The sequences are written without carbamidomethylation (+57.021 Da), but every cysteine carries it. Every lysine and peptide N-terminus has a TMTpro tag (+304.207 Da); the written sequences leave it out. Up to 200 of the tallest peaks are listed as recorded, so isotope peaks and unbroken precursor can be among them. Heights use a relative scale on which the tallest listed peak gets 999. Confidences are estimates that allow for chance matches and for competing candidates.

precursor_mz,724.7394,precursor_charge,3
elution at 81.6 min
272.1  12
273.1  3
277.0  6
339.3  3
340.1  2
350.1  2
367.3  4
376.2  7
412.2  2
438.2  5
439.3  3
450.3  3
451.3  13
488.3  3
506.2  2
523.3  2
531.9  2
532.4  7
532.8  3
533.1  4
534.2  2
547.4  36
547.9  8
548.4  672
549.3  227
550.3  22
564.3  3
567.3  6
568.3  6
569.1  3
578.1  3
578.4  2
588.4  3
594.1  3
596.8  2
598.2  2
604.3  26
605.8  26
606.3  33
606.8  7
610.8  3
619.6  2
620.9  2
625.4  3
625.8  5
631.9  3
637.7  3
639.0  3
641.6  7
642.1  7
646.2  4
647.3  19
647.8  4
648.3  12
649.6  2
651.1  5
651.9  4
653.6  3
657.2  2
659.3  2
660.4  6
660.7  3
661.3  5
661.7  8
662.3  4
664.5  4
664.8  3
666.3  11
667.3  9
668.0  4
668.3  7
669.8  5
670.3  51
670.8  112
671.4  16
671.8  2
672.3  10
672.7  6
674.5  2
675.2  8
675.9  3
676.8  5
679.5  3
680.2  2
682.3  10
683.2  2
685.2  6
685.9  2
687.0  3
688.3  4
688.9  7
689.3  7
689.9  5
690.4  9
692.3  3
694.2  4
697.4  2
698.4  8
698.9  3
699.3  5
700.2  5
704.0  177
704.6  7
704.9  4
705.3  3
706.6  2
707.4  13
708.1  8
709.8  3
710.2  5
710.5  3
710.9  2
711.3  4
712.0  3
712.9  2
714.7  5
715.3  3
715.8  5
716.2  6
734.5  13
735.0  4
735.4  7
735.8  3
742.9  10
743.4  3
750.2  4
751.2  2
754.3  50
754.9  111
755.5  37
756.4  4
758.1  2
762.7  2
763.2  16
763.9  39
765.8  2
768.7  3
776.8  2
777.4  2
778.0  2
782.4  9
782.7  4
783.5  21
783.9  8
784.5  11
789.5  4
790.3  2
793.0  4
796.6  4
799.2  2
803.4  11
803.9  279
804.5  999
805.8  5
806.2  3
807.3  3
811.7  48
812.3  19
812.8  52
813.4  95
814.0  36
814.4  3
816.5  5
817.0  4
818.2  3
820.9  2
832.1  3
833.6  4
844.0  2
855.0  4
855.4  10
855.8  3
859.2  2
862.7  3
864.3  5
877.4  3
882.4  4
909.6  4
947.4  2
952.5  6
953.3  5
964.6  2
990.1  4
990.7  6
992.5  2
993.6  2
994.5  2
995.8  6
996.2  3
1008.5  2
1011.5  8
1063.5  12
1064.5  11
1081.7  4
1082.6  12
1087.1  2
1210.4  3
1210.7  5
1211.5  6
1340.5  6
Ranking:
* AAELSTDAFEVSVPK - good, 90%
Mods: only the fixed ones
Chemical formula: C85[13C]14H160N18[15N]4O31
Calculated monoisotopic mass: 2171.1971 Da
Precursor mass error: -0.3 ppm
Share of listed intensity explained: 37%
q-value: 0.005
Protein match: Radical SAM domain protein (KY5_6968c, A0A291QKE9)
Residues: 266-280
Protein's organism: Streptomyces formicae
Residues whose order the peaks leave open: A1-F9, V11-V13, P14-K15
Annotated peaks:
y2: 548.4
y2 isotope: 549.3
b9 2+: 606.3
b10 2+: 670.8
b12-H2O 2+: 754.3
b13-H2O 2+: 803.9
b13 2+: 813.4

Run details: Derived from Streptomyces formicae. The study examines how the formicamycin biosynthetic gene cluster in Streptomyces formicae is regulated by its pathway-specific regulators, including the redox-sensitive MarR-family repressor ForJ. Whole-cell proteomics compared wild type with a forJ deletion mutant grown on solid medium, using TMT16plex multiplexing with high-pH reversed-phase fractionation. Conditions of this sample: material: whole-cell biomass; medium: SFM agar; time: 5 days growth. Peptides were produced with trypsin as the protease. Acquisition details: instrument Orbitrap Eclipse, fragmentation CID. Fragment masses are of low resolution, good to about 0.5 m/z.